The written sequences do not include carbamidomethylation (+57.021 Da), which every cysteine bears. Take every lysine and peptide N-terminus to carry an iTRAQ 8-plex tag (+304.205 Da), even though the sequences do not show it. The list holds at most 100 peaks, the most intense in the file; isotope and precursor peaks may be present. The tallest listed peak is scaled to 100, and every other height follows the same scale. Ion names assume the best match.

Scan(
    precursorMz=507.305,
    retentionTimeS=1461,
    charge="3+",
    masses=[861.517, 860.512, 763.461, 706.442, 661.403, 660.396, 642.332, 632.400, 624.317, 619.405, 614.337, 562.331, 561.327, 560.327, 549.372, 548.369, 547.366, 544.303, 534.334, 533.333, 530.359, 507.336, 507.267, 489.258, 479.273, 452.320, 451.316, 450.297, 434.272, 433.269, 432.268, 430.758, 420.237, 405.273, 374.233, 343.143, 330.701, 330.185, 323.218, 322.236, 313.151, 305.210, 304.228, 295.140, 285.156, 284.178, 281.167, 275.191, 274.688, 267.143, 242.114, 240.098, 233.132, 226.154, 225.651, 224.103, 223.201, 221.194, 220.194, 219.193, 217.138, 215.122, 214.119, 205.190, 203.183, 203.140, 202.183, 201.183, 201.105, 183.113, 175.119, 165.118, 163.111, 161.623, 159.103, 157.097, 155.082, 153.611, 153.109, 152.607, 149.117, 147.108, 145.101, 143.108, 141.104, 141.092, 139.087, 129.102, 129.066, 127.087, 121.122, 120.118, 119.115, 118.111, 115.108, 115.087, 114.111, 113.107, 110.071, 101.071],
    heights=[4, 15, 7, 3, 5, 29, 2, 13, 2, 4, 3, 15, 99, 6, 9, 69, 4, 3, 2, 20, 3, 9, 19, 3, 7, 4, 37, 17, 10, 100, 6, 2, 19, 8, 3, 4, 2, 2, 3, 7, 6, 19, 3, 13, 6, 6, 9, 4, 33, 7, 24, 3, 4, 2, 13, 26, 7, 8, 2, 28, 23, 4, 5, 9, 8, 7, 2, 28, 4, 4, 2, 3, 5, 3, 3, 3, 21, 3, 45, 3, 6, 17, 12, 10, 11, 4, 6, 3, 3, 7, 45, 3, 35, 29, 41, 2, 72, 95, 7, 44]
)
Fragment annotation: 451.32: y1 | 548.37: y2 | 274.69: y2(2+) | 619.41: y3 | 706.44: y4 | 763.46: y5 | 860.51: y6 | 430.76: y6(2+) | 433.27: b1 | 561.33: b2 | 660.40: b3 | 530.36: y2-H2O | 544.30: b2-NH3 | 405.27: a1 | 533.33: a2 | 632.40: a3 | 127.09: int. PG-CO | 155.08: int. PG | 224.10: int. PGS-H2O | 242.11: int. PGS | 313.15: int. PGSA | 101.07: Q immonium | 305.21: intact tag | 113.11: reporter | 114.11: reporter | 115.11: reporter | 118.11: reporter | 119.12: reporter | 120.12: reporter | 121.12: reporter | 275.19: y2(2+) 13C | 434.27: b1 13C | 452.32: y1 13C | 534.33: a2 13C | 549.37: y2 13C | 562.33: b2 13C | 661.40: b3 13C | 861.52: y6 13C
Proposed sequence: QQVPGSAPK
Reliability: 99%
Other candidates: none
PTMs: only the fixed ones
Chemical formula: C53[13C]14H114N18[15N]2O19
Calculated monoisotopic mass: 1518.8980 Da
Matched intensity: 67%
Backbone bonds with an ion: 8 of 8
Neutral mass: 1518.893 Da
Specificity: one end was not made by the enzyme
Order not fixed by the main ion series: none

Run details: Origin (species): Capra hircus. Experimental condition: strain: Anhui white goat; material: ovary; itraq mix: prepubertal and pubertal ovaries. Proteolytic enzyme: trypsin. The instrument used was Q Exactive HF.